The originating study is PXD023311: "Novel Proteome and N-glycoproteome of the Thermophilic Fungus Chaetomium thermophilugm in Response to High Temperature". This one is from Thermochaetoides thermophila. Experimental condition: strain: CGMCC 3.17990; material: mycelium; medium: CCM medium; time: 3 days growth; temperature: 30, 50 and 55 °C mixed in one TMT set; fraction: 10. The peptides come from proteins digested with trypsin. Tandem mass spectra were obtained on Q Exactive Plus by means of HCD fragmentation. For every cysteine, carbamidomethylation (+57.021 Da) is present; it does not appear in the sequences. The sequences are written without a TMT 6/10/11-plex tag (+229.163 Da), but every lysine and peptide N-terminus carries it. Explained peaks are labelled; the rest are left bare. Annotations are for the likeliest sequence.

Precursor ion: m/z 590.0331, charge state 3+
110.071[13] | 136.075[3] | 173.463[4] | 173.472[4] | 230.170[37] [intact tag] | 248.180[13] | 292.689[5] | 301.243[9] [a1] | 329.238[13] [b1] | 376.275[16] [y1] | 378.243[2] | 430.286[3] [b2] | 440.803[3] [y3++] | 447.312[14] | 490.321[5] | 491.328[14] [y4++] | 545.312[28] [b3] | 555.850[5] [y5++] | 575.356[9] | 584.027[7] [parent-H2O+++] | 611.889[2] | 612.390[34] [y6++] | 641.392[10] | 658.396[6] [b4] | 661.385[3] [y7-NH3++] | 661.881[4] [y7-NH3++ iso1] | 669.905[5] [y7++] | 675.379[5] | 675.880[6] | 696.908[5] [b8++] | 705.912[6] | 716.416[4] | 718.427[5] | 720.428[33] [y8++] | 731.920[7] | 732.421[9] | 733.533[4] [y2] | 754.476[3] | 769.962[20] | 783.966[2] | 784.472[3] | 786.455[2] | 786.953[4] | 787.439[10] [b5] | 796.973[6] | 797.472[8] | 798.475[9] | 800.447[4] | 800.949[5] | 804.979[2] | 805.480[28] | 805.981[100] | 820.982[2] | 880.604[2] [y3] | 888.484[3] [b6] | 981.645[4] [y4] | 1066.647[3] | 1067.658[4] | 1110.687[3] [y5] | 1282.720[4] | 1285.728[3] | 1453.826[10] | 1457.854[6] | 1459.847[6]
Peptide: VTDIETFKK
Probability correct: 0.99
Chemical formula: C73[13C]12H141N14[15N]3O22 | Precursor error: +1.4 ppm | Bond coverage: 8 of 8 | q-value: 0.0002 | Protein match: Elongation factor Tu (CTHT_0065730, G0SGB5) | Location: 301-309 | Precursor neutral mass: 1767.077 Da